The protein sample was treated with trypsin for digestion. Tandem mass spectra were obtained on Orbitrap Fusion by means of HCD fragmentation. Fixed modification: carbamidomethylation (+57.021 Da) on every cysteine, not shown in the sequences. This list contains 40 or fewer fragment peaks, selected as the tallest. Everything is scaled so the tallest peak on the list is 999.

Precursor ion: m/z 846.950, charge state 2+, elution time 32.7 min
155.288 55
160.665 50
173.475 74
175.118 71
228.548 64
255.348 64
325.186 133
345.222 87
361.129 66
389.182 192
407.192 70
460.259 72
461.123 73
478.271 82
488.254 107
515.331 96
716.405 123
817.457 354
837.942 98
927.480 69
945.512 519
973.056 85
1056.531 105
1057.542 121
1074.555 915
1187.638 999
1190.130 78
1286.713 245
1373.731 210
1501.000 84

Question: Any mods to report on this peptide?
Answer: None to report.

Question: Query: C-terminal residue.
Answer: R, arginine.

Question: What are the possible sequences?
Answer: VGYSVLEQTNSGIGLR
How sure: 0.99

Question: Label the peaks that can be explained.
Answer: 175.12 -> y1; 345.22 -> y3; 515.33 -> y5; 716.41 -> y7; 817.46 -> y8; 945.51 -> y9; 1074.56 -> y10; 1187.64 -> y11; 1286.71 -> y12; 1373.73 -> y13; 407.19 -> b4; 389.18 -> b4-H2O; 488.25 -> b5-H2O; 837.94 -> precursor-H2O²⁺